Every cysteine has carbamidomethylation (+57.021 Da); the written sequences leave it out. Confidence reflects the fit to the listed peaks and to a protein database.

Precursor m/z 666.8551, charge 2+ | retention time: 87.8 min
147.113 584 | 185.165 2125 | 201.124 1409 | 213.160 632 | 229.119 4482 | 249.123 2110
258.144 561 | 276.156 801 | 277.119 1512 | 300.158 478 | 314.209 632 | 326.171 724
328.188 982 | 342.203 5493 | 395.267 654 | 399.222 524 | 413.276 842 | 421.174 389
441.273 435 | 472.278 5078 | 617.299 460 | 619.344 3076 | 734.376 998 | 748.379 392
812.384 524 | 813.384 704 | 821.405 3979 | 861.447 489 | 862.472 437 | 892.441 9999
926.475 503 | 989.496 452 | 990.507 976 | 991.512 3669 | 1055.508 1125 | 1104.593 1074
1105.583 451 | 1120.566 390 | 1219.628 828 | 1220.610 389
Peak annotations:
147.113 → y(1)
276.156 → y(2)
472.278 → y(4)
619.344 → y(5)
734.376 → y(6)
821.405 → y(7)
892.441 → y(8)
991.512 → y(9)
1104.593 → y(10)
1219.628 → y(11)
229.119 → b(2)
342.203 → b(3)
441.273 → b(4)
258.144 → y(2)-H2O
201.124 → a(2)
314.209 → a(3)
413.276 → a(4)
185.165 → internal LV-CO
213.160 → internal LV
326.171 → internal PVE
328.188 → internal DLV
399.222 → internal DLVA
421.174 → internal ASDF
Best match: LDLVASDFPVEK (99%)
Modifications: none | Elemental formula: C61H97N13O20 | Monoisotopic mass: 1331.6973 Da | Mass error: -1.2 ppm | Backbone bonds with an ion: 10 of 11 | Protein match: Di-N-acetylchitobiase (RvY_18422-1, A0A1D1W5P0) | Taxon: Ramazzottius varieornatus | Order not fixed by the main ion series: P9-V10

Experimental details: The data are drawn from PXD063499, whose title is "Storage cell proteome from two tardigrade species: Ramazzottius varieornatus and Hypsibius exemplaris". Species listed for the study: Ramazzottius varieornatus and Hypsibius exemplaris. Two tardigrade species with different desiccation tolerance were compared by proteomics of their isolated storage cells, aiming to identify protein differences that could explain the tolerance disparity. Storage cells were isolated from starved adult animals of each species. Experimental condition: material: storage cells; treatment: starved 48 h. The peptides result from digestion with trypsin. The mass spectrometer used was Orbitrap Exploris 480, with HCD as the fragmentation method.